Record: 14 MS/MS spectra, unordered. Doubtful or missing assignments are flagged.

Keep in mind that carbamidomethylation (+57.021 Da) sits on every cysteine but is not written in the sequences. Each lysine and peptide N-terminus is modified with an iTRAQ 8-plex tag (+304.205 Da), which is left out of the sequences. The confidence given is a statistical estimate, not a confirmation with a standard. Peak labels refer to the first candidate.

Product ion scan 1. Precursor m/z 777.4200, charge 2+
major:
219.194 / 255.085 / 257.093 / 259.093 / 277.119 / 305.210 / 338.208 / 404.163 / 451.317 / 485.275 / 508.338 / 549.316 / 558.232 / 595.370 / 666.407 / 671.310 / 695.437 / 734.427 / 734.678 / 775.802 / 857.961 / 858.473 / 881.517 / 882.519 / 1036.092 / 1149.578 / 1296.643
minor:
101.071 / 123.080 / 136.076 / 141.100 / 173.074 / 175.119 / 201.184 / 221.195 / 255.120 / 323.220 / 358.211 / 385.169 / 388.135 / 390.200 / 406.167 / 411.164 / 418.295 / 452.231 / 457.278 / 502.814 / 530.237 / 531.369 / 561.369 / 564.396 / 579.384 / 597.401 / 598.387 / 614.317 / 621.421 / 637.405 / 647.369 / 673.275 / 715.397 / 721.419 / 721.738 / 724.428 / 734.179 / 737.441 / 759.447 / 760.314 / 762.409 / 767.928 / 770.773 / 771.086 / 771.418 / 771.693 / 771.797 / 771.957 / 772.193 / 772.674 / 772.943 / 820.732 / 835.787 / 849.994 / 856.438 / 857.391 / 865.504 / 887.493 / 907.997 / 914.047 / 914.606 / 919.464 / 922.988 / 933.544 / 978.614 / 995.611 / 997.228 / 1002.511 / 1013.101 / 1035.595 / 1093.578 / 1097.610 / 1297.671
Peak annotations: nothing assigned
First choice: not identified

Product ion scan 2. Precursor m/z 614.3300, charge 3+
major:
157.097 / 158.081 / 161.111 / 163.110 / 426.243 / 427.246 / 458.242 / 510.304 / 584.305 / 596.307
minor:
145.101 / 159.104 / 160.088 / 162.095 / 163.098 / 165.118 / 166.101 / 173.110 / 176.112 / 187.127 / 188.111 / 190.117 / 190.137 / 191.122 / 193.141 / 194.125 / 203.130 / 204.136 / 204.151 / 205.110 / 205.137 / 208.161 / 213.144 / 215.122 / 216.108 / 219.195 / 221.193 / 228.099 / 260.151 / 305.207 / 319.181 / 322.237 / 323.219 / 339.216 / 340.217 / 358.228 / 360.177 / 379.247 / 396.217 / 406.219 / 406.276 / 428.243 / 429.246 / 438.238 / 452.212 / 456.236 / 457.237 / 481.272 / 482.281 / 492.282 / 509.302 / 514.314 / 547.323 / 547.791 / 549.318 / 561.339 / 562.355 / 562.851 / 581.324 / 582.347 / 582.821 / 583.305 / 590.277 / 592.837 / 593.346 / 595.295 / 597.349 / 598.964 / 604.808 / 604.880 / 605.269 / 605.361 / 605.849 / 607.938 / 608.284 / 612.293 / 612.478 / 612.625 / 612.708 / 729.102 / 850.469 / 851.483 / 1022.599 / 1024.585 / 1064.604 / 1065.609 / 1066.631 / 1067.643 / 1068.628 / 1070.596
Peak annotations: nothing assigned
First choice: unidentified

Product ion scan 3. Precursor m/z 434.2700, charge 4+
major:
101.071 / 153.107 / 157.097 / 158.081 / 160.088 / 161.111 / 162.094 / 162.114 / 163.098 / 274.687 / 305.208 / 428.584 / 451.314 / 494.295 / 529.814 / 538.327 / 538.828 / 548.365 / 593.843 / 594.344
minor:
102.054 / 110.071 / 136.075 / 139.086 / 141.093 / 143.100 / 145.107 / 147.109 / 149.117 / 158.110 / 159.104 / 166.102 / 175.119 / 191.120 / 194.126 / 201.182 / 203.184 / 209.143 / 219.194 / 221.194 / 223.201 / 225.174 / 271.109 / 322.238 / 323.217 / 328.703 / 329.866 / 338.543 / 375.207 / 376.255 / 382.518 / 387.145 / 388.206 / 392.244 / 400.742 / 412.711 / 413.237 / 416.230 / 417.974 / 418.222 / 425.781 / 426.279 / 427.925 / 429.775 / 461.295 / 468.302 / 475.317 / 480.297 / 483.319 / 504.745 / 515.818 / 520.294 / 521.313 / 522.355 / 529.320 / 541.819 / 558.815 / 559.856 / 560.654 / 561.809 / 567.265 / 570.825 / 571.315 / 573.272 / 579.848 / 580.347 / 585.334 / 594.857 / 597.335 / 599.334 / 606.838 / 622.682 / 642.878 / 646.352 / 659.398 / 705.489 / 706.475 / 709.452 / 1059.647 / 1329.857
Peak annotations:
mz,ion
451.31,y1 +K
548.37,y2 +P
274.69,y2 2+
323.22,b3 2+ +ALR
429.78,b5 2+ +VN
494.30,b6 2+ +E
529.81,b7 2+ +A
593.84,b8 2+ +Q
659.40,y3-NH3
585.33,b8-NH3 2+
101.07,imm. Q
102.05,imm. E
305.21,tag ion
594.34,b8 2+ isotope
First choice: ALRVNEAQPK
Chance of being right: 0.90
Runners-up: n/a
Formula: C62[13C]14H132N22[15N]2O21
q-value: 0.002

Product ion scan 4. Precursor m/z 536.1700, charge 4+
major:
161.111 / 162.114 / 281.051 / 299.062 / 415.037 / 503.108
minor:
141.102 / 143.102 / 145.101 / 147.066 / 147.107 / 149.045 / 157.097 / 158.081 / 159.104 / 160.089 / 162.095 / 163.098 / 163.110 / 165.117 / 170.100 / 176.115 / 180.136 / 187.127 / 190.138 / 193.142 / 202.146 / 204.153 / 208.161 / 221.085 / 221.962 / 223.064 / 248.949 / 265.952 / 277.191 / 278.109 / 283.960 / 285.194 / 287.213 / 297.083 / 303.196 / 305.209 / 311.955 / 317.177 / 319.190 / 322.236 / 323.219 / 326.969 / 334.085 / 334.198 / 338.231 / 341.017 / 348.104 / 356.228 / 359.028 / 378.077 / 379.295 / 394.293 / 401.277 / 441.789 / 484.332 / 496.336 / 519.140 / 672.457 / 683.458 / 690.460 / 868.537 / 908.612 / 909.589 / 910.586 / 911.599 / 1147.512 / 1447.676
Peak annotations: nothing assigned
First choice: unassigned

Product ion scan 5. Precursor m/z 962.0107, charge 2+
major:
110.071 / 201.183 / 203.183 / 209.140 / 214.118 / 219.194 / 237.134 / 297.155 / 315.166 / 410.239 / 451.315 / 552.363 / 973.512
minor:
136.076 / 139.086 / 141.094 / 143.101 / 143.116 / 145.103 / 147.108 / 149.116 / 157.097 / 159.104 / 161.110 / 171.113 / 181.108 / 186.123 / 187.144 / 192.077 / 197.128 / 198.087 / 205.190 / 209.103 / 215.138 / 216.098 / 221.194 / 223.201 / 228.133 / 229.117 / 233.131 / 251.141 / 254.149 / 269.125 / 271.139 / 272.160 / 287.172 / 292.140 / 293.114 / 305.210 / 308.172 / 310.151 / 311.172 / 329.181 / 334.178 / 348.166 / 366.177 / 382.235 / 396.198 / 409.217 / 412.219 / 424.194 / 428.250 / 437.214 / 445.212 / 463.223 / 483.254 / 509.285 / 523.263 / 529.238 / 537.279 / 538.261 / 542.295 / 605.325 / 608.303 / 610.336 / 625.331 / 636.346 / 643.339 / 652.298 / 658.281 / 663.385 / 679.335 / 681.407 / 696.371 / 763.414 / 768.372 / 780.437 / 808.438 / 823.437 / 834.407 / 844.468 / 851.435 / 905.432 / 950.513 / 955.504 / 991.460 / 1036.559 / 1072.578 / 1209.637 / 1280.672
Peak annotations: nothing assigned
First choice: none found

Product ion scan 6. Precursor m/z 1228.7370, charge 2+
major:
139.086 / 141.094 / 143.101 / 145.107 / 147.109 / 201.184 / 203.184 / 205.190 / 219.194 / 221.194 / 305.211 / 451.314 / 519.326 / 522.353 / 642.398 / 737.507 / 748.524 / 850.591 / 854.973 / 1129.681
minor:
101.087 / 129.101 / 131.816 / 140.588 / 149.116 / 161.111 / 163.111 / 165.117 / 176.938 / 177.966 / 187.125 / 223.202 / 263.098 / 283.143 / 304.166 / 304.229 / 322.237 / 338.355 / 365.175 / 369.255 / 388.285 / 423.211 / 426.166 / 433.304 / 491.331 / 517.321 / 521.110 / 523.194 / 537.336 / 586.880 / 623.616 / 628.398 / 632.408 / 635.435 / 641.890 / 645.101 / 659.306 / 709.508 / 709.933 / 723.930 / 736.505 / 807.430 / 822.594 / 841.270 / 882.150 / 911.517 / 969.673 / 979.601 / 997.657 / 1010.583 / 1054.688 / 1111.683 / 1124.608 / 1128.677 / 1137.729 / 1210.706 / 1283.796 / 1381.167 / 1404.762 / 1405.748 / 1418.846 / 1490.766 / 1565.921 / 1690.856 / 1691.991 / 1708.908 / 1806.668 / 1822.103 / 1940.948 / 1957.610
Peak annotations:
mz,ion
451.31,y1 +K
522.35,y2 +A
635.44,y3 +L
748.52,y4 +L
737.51,b1 +K
850.59,b2 +L
997.66,b3 +F
1054.69,b4 +G
1283.80,b6 +TQ
642.40,b6 2+
723.93,b7 2+ +Y
854.97,b9 2+ +FD
911.52,b10 2+ +L
433.30,y1-H2O
1137.73,b5-H2O
709.51,a1
822.59,a2
969.67,a3
426.17,internal-YFD
305.21,tag ion
First choice: KLFGTQYFDLLAK
Chance of being right: 0.99
Runners-up: n/a
Formula: C96[13C]21H186N25[15N]3O28
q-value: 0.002

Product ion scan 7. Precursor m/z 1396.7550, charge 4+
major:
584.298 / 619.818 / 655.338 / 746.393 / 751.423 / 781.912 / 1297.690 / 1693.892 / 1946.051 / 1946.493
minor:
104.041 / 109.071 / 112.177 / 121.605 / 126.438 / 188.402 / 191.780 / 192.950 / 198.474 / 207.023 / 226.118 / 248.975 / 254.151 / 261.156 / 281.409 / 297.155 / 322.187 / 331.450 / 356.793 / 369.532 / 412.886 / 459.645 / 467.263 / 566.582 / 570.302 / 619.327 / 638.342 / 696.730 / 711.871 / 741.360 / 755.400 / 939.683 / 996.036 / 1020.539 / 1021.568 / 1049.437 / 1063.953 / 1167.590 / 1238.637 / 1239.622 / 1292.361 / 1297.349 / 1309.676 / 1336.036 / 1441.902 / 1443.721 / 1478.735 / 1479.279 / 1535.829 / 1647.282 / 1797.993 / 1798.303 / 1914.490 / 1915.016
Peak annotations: nothing assigned
First choice: unassigned

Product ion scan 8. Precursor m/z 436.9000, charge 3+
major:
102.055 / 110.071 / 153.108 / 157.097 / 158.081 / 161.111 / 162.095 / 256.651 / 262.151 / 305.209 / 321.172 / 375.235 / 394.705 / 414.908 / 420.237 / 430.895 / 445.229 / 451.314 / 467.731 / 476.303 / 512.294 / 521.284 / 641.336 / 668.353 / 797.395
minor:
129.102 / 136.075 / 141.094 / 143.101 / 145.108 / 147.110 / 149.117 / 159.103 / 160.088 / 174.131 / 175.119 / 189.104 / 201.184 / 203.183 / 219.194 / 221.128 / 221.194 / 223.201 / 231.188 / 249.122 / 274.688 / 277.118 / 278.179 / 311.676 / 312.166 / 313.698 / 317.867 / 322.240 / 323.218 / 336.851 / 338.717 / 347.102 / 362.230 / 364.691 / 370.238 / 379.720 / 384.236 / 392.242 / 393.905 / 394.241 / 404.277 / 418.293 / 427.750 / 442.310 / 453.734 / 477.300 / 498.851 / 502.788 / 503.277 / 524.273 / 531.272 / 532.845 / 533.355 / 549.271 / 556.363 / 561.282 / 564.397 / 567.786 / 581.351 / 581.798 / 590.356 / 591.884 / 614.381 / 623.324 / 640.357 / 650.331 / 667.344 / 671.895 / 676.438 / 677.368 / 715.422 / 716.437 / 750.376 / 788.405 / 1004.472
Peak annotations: nothing assigned
First choice: unidentified

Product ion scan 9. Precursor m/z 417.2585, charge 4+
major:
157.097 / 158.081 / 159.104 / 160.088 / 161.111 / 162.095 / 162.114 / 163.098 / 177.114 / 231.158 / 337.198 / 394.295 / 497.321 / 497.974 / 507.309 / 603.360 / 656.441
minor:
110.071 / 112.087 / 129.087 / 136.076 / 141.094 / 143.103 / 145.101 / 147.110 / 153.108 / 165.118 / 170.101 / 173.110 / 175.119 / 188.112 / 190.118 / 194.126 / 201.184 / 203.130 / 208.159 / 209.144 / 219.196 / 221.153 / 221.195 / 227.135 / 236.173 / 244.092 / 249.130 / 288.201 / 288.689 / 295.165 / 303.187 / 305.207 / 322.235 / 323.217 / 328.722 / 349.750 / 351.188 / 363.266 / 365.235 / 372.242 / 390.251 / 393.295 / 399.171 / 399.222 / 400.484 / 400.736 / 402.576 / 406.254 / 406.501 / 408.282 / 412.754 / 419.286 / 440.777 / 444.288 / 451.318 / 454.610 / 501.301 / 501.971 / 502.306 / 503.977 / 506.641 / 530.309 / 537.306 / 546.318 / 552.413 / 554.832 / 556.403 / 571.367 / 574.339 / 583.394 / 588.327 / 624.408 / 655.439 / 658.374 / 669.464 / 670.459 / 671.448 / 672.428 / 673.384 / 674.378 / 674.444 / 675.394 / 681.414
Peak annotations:
mz,ion
175.12,y1 +R
390.25,y4 2+ +TAK
440.78,y5 2+ +T
497.32,y6 2+ +I
554.83,y7 2+ +D
603.36,y8 2+ +P
402.58,y8 3+
231.16,b1 2+ +R
673.38,b3 +PD
337.20,b3 2+
530.31,b7 2+
497.97,b8 3+ +K
546.32,y7-NH3 2+
412.75,p-H2O 4+
112.09,imm. R-NH3
First choice: RPDITTAKR
Chance of being right: 0.45
Runners-up: n/a

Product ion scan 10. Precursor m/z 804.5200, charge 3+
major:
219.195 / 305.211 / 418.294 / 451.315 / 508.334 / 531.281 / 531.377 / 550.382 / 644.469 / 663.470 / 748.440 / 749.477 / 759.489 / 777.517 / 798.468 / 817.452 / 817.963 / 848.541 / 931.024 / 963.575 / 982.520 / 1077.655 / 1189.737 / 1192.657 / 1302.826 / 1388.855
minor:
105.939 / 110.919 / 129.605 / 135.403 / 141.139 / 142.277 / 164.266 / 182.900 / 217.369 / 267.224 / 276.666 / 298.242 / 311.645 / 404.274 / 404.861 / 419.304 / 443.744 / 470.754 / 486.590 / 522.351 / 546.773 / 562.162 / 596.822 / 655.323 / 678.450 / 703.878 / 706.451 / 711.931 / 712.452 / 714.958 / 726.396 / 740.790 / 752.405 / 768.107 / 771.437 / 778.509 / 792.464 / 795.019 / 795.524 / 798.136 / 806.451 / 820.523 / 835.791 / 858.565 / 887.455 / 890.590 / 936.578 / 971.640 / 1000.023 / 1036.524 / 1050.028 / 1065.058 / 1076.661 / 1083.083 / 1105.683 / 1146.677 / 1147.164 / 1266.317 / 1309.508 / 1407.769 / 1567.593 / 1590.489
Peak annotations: nothing assigned
First choice: unidentified

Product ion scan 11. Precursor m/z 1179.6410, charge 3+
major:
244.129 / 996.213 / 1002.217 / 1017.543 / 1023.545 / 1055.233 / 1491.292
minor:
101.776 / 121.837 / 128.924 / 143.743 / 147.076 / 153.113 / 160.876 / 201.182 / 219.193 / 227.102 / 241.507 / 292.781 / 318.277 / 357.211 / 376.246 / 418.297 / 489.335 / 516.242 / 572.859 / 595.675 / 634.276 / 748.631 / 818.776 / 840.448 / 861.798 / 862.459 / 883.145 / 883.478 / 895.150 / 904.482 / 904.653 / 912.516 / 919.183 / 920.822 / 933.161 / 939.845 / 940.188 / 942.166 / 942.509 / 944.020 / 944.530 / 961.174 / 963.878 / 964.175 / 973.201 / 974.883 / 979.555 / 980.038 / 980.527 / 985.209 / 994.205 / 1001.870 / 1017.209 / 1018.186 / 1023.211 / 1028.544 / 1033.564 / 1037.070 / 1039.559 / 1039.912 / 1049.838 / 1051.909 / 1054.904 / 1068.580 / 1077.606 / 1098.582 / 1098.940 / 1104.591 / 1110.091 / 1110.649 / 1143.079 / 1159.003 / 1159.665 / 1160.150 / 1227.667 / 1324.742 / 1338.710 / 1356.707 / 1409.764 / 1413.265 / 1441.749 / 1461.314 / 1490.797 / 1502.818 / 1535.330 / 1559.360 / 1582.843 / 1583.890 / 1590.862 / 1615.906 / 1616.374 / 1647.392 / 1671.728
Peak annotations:
mz,ion
147.08,y1 +Q
244.13,y2 +P
357.21,y3 +L
376.25,b1 +A
489.34,b2 +I
944.02,b15 2+
979.56,b16 2+ +A
1227.67,b20 2+
1490.80,b25 2+
1590.86,b27 2+ +SL
1647.39,b28 2+ +L
227.10,y2-NH3
944.53,b15 2+ isotope
1491.29,b25 2+ isotope
First choice: AIELNQGRAAQM[+15.9949]GILALM[+15.9949]VHEQLGVSLLPQ
Chance of being right: 0.90
Runners-up: n/a
Formula: C147[13C]7H262N43[15N]O46S2
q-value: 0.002

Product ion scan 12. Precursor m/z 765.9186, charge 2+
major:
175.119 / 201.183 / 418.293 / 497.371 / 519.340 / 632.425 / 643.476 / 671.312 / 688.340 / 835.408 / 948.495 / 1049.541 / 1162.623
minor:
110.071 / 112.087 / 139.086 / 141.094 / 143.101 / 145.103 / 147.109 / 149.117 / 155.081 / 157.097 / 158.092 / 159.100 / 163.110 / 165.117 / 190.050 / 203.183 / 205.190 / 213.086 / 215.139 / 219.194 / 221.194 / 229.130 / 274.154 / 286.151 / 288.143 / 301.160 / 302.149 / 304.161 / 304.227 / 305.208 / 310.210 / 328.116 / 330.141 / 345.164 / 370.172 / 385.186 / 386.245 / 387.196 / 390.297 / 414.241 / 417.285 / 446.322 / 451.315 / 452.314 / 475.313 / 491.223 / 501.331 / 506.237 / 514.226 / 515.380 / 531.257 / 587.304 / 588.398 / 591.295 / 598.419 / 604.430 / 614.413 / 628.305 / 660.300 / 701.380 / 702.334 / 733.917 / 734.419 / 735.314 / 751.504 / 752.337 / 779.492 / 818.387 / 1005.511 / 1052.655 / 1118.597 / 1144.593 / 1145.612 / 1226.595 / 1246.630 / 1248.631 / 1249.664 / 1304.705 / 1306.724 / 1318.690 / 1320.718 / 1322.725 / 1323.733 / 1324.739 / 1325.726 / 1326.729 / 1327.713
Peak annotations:
mz,ion
175.12,y1 +R
304.16,y2 +E
752.34,y6
418.29,b1 +L
519.34,b2 +T
632.43,b3 +L
779.49,b4 +F
158.09,y1-NH3
286.15,y2-H2O
387.20,y3-CH4SO
688.34,y6-CH4SO
735.31,y6-NH3
835.41,y7-CH4SO
948.50,y8-CH4SO
1049.54,y9-CH4SO
501.33,b2-H2O
614.41,b3-H2O
390.30,a1
604.43,a3
733.92,p-CH4SO 2+
302.15,internal-FPG
112.09,imm. R-NH3
734.42,p-CH4SO 2+ isotope
First choice: LTLFPGFM[+15.9949]ER
Chance of being right: 0.80
Runners-up: n/a

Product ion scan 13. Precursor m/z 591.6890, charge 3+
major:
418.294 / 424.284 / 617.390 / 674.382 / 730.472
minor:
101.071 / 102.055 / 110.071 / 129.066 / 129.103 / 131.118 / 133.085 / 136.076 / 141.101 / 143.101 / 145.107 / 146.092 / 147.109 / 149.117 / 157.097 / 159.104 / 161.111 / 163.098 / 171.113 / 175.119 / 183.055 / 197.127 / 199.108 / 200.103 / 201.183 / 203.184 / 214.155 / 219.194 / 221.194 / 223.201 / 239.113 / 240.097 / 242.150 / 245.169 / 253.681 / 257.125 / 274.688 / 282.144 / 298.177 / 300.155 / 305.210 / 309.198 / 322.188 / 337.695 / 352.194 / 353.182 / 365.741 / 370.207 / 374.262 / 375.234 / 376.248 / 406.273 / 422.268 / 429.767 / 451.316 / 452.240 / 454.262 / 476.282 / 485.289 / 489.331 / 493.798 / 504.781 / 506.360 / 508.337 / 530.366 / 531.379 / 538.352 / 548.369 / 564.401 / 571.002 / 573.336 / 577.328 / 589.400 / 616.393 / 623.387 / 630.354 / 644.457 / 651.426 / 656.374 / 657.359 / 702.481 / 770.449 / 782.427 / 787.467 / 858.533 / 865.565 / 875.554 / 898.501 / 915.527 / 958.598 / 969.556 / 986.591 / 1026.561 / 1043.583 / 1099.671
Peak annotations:
mz,ion
451.32,y1 +K
564.40,y2 +L
1043.58,y5 +RYC
376.25,b1 +A
489.33,b2 +L
617.39,b4 +AG
730.47,b5 +L
1026.56,y5-NH3
702.48,a5
136.08,imm. Y
305.21,tag ion
First choice: ALAGLRYCLK
Chance of being right: 0.60
Runners-up: n/a

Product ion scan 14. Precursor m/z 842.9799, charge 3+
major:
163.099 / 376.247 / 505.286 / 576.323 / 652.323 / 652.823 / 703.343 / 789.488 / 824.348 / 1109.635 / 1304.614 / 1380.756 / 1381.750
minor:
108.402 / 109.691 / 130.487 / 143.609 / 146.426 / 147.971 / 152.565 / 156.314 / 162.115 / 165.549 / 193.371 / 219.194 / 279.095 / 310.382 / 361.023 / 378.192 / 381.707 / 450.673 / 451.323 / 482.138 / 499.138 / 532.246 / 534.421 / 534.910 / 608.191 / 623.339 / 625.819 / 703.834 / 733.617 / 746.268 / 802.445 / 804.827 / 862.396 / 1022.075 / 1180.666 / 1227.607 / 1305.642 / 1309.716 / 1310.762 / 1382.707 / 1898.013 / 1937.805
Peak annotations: nothing assigned
First choice: no reliable match

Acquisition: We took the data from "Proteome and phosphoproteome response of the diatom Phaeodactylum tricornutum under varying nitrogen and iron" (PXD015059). The sample derives from Phaeodactylum tricornutum. The protease used was trypsin. Spectra from LTQ Orbitrap Velos.